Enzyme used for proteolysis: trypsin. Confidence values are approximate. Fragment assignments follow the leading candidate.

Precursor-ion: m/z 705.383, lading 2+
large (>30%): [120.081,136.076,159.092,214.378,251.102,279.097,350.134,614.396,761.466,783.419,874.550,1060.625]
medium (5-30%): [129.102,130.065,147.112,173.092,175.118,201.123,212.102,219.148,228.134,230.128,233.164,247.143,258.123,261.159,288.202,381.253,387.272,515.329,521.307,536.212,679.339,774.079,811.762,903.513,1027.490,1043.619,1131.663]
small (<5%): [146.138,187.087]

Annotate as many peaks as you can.
- 175.118: y1
- 288.202: y2
- 387.272: y3
- 515.329: y4
- 614.396: y5
- 761.466: y6
- 874.550: y7
- 1060.625: y8
- 1131.663: y9
- 279.097: b2
- 350.134: b3
- 536.212: b4
- 251.102: a2
- 219.148: int FV-CO
- 228.134: int VQ
- 230.128: int AW-CO
- 233.164: int LF-CO
- 247.143: int FV
- 258.123: int AW
- 261.159: int LF
- 120.081: imm(F)
- 136.076: imm(Y)
- 159.092: imm(W)

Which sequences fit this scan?
1. DYAWLFVQVLR	high

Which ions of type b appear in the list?
b2, b3 and b4.

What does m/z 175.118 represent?
Assignment for m/z 175.118: y1, i.e. the last residue (R), charge 1+.